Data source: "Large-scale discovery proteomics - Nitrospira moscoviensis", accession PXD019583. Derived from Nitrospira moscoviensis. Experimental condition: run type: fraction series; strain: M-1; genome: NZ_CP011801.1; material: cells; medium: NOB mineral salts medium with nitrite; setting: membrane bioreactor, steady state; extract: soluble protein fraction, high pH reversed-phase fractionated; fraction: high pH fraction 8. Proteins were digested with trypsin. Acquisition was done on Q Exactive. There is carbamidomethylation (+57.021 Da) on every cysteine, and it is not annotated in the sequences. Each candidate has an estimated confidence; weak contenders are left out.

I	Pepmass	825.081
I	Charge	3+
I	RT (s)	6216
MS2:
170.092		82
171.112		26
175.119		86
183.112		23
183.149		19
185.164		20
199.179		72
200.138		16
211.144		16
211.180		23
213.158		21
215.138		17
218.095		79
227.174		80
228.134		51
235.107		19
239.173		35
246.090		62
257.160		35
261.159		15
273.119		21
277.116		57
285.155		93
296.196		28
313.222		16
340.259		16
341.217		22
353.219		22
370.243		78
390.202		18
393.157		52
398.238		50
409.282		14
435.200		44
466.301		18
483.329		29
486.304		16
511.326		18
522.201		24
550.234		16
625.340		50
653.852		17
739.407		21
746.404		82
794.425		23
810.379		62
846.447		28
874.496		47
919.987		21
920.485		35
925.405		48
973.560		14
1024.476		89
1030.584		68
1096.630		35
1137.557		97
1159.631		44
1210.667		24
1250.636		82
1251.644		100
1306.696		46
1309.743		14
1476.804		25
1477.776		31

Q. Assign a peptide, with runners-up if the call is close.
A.
1. NMFEIFSQGLFEGVKPMMIVR, almost certain, 99%

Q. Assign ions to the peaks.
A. 175.12 [y1], 746.40 [y6], 874.50 [y7], 973.56 [y8], 1030.58 [y9], 1159.63 [y10], 1306.70 [y11], 653.85 [y11++], 1476.80 [y13], 846.45 [y15++], 919.99 [y16++], 246.09 [b2], 393.16 [b3], 522.20 [b4], 257.16 [y2-NH3], 370.24 [y3-NH3], 794.43 [y14-NH3++], 218.10 [a2], 273.12 [internal-SQG], 390.20 [internal-FEI], 920.49 [y16++ 13C]
Probable second peptide in the scan: GIGGIIIVDFIDMER (2+, m/z 824.44): 171.11 [b2], 228.13 [b3], 285.16 [b4], 398.24 [b5], 435.20 [y3], 511.33 [b6], 810.38 [y6], 925.41 [y7], 1024.48 [y8], 1137.56 [y9], 1250.64 [y10], 1477.78 [y13]